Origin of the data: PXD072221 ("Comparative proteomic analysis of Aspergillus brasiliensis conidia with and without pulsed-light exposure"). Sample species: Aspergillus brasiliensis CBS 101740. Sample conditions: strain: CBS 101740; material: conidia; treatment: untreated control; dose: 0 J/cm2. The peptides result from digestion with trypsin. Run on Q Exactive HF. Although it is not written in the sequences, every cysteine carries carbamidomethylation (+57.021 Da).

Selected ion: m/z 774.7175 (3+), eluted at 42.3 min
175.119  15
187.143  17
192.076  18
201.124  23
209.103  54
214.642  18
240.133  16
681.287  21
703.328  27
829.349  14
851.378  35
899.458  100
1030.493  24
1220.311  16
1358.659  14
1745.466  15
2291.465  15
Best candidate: AHVDEEVAIAEKMPVPENTSR (confidence 0.90)
Mass error: -0.6 ppm
Bonds covered: 8 of 20
Source protein: Pyruvate dehydrogenase E1 component subunit alpha (ASPBRDRAFT_54744, A0A1L9UMV6)
Precursor neutral mass: 2321.131 Da
Stretches of unproven order: A1-H2, V3-E6, V7-A8, A10-K12, P14-V15, P16-S20
What each peak is:
mz,ion
175.119,y1
703.328,y6
899.458,y8
1030.493,y9
1358.659,y12
209.103,b2
681.287,b6
851.378,b8